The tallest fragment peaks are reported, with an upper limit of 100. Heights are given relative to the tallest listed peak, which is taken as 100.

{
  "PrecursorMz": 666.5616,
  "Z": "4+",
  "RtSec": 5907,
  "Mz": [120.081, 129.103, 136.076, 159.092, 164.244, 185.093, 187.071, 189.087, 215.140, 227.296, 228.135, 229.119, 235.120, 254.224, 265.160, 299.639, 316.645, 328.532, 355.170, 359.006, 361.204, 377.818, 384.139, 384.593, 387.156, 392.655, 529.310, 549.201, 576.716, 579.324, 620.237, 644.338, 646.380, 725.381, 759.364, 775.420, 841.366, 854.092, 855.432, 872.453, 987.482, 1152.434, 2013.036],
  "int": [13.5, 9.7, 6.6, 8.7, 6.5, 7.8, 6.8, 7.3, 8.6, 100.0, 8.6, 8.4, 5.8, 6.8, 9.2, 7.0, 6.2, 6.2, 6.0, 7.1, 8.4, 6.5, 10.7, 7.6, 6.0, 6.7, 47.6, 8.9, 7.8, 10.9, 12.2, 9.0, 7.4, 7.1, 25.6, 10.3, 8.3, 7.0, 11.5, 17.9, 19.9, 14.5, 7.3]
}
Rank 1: M(ox)SEGQAM(ox)QAGELIANLDLDDPSAVR
Confidence: 0.90
Calculated mass: 2662.2214 Da
Mass error: -1.6 ppm
Intensity explained: 34%
Bond coverage: 8 of 24
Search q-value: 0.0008
Peak identities:
529.31	y5
759.36	y7
987.48	y9
872.45	y8
1152.43	b11
620.24	b6
855.43	y8-NH3
265.16	y5 2+
644.34	y6
549.20	b5

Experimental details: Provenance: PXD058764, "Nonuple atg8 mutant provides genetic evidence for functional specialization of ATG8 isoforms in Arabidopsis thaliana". Sample origin: Arabidopsis thaliana. Sample conditions: strain: Col-0; material: seedlings, 7-day-old; extract: streptavidin pull-down of biotinylated proteins, on-bead trypsin digest. The digest was prepared with trypsin. The spectra come from Orbitrap Exploris 480, and fragmentation was by HCD.